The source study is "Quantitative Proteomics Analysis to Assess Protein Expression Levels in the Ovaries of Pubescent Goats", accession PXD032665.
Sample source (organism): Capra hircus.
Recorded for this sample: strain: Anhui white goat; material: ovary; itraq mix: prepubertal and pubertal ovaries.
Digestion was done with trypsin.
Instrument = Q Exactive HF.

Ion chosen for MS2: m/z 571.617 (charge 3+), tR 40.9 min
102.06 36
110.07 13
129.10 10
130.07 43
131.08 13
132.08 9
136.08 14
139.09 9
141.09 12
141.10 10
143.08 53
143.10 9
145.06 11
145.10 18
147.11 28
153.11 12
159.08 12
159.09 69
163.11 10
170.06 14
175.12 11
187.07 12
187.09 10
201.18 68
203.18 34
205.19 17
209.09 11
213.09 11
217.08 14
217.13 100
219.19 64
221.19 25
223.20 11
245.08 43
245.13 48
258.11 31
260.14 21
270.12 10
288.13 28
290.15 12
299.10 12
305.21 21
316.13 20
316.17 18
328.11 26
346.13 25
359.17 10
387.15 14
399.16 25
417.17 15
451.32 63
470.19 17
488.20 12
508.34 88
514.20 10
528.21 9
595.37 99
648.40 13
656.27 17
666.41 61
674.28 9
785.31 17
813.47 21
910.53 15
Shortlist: {"AADETWEPFASGK[+304.2054]": "99%"}
Modified residues: an iTRAQ 8-plex tag on K13 | Elemental formula: C70[13C]7H113N18[15N]O25 | Calculated monoisotopic mass: 1711.8360 Da | Explained intensity: 45% | Bond coverage: 11 of 12
Peaks accounted for: [(451.32, "y1"), (508.34, "y2"), (595.37, "y3"), (666.41, "y4"), (813.47, "y5"), (910.53, "y6"), (143.08, "b2"), (258.11, "b3"), (387.15, "b4"), (488.20, "b5"), (674.28, "b6"), (648.40, "y4-H2O"), (470.19, "b5-H2O"), (656.27, "b6-H2O"), (785.31, "b7-H2O"), (316.17, "int(PFA)"), (328.11, "int(DET-H2O)"), (346.13, "int(DET)"), (102.06, "Imm-E"), (159.09, "Imm-W"), (305.21, "intact tag")]